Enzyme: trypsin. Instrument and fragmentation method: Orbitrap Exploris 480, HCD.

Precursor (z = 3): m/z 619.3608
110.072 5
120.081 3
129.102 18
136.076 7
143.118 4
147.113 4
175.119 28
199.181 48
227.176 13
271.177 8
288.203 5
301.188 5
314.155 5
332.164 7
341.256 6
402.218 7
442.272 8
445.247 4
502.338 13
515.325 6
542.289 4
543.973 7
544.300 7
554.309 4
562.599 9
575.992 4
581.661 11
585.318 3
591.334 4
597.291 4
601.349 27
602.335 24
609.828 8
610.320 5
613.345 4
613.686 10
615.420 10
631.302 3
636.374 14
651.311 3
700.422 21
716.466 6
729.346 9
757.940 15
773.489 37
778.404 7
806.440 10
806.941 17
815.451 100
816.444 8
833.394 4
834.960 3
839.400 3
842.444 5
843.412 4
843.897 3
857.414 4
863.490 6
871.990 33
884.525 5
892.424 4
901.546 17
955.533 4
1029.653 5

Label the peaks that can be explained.
y1	175.119
y2	288.203
y4	502.338
y5	615.420
y6	716.466
y7	773.489
y8	901.546
y9	1029.653
y9^2	515.325
y12^2	636.374
y13^2	700.422
y14^2	757.940
y15^2	815.451
y15^3	543.973
y16^2	871.990
y16^3	581.661
b2	227.176
b5	585.318
b9	955.533
b10^2	542.289
y2-17	271.177
y8-17	884.525
y8-18^2	442.272
y15-18^2	806.440
y15-17^2	806.941
a2	199.181
prec-17^3	613.686

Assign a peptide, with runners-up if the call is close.
IIDDKGGQKQGTITIIR (confidence 0.99)